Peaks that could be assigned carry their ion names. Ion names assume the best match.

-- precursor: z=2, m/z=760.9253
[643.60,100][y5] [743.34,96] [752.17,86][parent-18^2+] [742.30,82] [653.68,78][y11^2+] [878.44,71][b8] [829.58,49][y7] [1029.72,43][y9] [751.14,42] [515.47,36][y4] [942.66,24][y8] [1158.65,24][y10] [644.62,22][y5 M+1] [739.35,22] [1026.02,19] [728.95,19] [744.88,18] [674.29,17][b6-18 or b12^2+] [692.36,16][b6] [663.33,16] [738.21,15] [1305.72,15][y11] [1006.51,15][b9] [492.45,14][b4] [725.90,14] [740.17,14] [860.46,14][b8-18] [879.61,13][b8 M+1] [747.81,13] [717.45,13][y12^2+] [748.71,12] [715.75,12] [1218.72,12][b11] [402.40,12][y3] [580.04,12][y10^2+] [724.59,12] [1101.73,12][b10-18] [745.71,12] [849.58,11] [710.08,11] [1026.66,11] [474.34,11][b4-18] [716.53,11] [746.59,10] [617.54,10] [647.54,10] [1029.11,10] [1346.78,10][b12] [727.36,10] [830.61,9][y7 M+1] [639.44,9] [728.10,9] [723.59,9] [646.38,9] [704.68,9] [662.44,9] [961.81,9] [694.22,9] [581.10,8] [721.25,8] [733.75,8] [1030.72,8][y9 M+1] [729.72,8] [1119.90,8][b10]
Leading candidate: SKFESLADKLVQR [very strong]
Precursor error: +0.1 ppm
Explained intensity: 55%
Bonds covered: 11 of 12
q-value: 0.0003
Protein match: Heat shock 70 kDa protein, mitochondrial, putative (Tb06.4F7.750, Q585X3)
Position in protein: 323-335

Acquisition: The biological source of the sample is Trypanosoma brucei. Sample conditions: material: bloodstream-form cells, affinity-purified protein complexes; extract: tandem affinity purification eluate. Enzymatic digestion was performed using trypsin. These are CID spectra acquired on LTQ Orbitrap. Fragment tolerance: 0.5 m/z.